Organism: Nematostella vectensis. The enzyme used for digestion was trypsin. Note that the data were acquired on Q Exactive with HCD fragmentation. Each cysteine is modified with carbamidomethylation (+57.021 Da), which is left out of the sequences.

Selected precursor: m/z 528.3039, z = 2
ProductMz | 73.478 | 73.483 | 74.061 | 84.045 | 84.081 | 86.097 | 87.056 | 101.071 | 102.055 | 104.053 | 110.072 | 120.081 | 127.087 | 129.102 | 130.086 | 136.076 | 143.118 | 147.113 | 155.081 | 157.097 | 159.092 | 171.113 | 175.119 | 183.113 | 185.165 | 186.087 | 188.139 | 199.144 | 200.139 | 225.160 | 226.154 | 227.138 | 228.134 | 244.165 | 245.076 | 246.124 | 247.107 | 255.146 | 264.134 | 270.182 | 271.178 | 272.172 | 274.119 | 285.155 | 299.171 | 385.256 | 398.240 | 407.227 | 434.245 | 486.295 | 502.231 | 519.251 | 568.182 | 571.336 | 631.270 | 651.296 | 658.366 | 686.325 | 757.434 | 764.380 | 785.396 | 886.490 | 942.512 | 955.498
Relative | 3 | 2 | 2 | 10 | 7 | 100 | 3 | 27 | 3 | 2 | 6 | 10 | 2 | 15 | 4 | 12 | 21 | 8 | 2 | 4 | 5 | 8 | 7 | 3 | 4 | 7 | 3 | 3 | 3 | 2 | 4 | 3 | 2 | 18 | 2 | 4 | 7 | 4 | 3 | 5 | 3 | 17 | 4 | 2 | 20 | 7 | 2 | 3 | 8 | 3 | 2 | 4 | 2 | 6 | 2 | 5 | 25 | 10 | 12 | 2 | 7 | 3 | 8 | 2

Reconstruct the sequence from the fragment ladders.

The precursor has m/z 528.3039 and charge 2+, which gives a neutral mass of 1054.593 Da.

The y ladder begins at 19.018 (water plus a proton) and is read from the C-terminus:
y1 175.119: +156.101 = R
y2 272.172: +97.053 = P
y3 385.256: +113.084 = L/I
y4 571.336: +186.080 = W
y5 658.366: +87.030 = S
y6 757.434: +99.068 = V
y8 942.512: +185.078 = possibly A + N, or G + Q (order not shown)
The last y ion falls 113.09 short of MH+, which corresponds to L/I

b series, reading in from the N-terminus, initial value a proton (1.007):
b2 171.113: +170.106 = possibly A + V, or G + L/I (order not shown)
b3 299.171: +128.058 = Q
b4 398.240: +99.069 = V

Joining the ladders at b 171.113 and y 942.512: 57.02 = G

IGQVSWIPR is the matched peptide, and its calculated mass is 1054.592 Da. The steps do not tell L from I, so the letters chosen there are not shown by the ladders.

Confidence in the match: 0.99
Peak annotations: 84.045: Imm-Q-NH3, 86.097: Imm-L/I, 101.071: Imm-Q, 143.118: a2, 159.092: Imm-W, 171.113: b2, 175.119: y1, 186.087: GQ internal, 200.139: QV-CO internal, 228.134: QV internal, 246.124: SW-CO internal, 255.146: y2-NH3, 271.178: a3, 272.172: y2, 274.119: SW internal, 285.155: GQV internal, 299.171: b3, 385.256: y3, 398.240: b4, 434.245: y7-H2O 2+, 571.336: y4, 658.366: y5, 757.434: y6, 942.512: y8
Apparently also in the isolation window: VGIVSNYFR (2+), giving 157.097: b2, 270.182: b3, 686.325: y5, 785.396: y6, 955.498: y8